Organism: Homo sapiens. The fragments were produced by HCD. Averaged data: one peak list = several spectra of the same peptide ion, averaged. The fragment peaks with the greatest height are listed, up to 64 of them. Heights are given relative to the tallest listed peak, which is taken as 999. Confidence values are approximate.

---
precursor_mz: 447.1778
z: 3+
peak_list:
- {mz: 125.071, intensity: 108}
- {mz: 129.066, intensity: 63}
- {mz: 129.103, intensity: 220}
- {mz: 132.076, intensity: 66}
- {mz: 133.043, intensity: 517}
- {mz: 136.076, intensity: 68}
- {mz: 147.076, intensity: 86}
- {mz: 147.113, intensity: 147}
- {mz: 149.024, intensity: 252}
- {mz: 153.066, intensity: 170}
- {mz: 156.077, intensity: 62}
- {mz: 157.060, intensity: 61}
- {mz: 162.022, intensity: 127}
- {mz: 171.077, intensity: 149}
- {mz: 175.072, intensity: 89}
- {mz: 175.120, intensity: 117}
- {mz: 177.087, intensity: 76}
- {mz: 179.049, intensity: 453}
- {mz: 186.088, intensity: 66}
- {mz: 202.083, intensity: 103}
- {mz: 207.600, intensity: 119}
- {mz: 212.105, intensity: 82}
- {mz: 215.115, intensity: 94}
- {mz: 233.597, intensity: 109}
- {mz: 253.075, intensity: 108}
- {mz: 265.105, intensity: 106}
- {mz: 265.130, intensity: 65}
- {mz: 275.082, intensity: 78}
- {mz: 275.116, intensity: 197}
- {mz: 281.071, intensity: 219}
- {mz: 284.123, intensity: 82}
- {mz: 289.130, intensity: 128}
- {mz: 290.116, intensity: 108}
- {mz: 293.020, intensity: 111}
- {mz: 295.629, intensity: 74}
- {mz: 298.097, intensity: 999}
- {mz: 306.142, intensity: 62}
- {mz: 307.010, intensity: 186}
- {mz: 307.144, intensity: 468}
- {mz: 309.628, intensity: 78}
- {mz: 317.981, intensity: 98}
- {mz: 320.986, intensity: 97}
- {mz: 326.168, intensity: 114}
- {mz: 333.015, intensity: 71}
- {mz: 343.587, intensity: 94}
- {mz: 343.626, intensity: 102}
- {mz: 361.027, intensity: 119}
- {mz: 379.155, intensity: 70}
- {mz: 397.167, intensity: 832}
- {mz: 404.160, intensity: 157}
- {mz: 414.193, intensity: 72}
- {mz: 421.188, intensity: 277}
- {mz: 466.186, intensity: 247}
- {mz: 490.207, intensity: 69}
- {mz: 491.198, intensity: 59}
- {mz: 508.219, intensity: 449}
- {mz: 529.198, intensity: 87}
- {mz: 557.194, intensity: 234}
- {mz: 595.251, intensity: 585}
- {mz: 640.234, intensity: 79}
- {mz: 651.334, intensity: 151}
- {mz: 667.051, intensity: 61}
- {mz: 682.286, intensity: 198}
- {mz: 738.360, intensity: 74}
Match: C[+57.0215]HVC[+57.0215]TSSSNC[+57.0215]K (99%)
Modifications: carbamidomethylation on C1, carbamidomethylation on C4 and carbamidomethylation on C10; Formula: C49H82N18O20S3; Bonds covered: 9 of 10; Protein match: Lymphocyte antigen 6D (LY6D, Q14210); Position in protein: 23-33; Stretches of unproven order: C1-H2
Peaks accounted for: 129.103 -> y1-H2O, 133.043 -> a1, 147.076 -> int SS-CO, 147.113 -> y1, 157.060 -> int SS-H2O, 175.072 -> int SS, 202.083 -> int SN, 275.082 -> int NC[+57.0215], 289.130 -> y2-H2O, 290.116 -> y2-NH3, 298.097 -> b2, 307.144 -> y2, 379.155 -> b3-H2O, 397.167 -> b3, 404.160 -> y3-NH3, 421.188 -> y3, 490.207 -> y4-H2O, 508.219 -> y4, 529.198 -> a4, 557.194 -> b4, 595.251 -> y5, 640.234 -> b5-H2O, 682.286 -> y6